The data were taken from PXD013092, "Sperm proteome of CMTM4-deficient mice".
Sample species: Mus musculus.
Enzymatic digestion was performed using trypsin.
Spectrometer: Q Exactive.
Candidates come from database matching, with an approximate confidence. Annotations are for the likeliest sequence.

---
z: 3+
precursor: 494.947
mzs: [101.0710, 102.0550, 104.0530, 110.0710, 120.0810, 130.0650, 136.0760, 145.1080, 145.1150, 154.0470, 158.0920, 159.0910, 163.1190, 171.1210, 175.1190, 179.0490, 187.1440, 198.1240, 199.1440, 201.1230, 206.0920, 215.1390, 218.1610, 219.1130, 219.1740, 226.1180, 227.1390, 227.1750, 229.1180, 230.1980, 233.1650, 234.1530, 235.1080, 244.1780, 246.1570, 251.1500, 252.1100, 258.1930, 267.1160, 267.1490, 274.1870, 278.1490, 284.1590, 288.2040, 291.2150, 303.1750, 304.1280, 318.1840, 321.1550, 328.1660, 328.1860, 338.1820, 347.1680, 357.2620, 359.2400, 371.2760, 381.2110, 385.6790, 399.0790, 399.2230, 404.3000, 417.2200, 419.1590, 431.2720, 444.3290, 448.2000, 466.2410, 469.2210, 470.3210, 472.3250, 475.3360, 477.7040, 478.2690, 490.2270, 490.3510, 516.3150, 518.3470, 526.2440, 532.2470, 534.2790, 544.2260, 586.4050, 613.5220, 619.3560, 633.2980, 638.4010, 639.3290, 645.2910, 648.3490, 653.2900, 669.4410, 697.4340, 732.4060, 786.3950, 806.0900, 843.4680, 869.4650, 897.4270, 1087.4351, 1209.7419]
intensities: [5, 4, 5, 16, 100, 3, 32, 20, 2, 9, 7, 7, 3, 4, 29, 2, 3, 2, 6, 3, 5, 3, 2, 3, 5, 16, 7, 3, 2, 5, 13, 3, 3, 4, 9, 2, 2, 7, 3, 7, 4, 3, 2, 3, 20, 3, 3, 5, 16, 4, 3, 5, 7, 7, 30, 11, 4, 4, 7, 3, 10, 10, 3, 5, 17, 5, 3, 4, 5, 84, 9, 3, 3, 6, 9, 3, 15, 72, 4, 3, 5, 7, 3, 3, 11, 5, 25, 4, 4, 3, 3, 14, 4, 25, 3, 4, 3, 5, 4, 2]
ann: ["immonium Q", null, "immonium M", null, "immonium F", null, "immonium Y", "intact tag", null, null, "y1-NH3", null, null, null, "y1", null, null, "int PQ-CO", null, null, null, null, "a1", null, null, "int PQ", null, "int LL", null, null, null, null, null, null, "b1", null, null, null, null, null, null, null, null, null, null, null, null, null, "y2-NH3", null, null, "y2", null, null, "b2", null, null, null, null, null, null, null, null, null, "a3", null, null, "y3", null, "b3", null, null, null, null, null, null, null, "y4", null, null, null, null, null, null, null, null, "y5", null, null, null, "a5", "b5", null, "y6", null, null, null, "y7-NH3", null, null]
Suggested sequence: (itraq4)-TLLPQFLGMYR (99%)
Calculated mass: 1481.8186 Da | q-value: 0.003 | Residues the ladder does not order: P4-Q5